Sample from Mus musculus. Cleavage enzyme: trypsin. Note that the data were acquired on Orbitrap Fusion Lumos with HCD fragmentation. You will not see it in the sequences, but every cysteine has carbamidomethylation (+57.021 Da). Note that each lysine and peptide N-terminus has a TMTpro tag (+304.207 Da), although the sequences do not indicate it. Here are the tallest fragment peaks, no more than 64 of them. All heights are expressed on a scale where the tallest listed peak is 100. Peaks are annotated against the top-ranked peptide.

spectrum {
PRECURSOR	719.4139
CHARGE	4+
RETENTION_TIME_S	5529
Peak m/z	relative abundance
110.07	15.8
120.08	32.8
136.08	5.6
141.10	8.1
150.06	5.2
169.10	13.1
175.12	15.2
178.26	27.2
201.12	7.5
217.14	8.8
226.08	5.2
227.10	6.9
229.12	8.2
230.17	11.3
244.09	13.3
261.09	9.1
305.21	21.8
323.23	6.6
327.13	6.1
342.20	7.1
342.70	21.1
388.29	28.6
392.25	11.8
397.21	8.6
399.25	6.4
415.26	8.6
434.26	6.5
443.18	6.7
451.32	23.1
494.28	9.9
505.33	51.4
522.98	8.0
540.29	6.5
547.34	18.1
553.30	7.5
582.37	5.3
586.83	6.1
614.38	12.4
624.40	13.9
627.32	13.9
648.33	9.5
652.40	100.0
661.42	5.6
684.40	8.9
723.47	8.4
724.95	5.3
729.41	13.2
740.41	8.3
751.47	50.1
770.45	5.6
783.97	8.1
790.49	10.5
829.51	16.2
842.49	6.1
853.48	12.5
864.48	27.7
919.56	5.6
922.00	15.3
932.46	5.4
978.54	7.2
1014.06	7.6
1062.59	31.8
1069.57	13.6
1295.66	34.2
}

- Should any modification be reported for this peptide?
  None.

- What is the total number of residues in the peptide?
  20 amino acid residues.

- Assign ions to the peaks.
  175.12 = y1; 540.29 = y4; 627.32 = y5; 740.41 = y6; 853.48 = y7; 1069.57 = y9; 1295.66 = y11; 648.33 = y11(2+); 864.48 = y12(2+); 922.00 = y13(2+); 978.54 = y14(2+); 1014.06 = y15(2+); 1062.59 = y16(2+); 392.25 = b1; 505.33 = b2; 652.40 = b3; 751.47 = b4; 919.56 = b6; 790.49 = b9(2+); 624.40 = a3; 723.47 = a4; 141.10 = internal PA-CO; 169.10 = internal PA; 201.12 = internal LS; 227.10 = internal PE; 229.12 = internal LD; 342.20 = internal DLL; 397.21 = internal PALD; 443.18 = internal PETD; 661.42 = internal LDK; 829.51 = internal PALDK; 110.07 = imm H; 120.08 = imm F; 305.21 = whole tag

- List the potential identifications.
  SLFVPALDKPETDLLSHLDR, probability 0.99

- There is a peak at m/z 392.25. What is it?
  The m/z 392.25 peak is b1, meaning the first residue (S), charge 1+.

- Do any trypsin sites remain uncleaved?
  None were missed.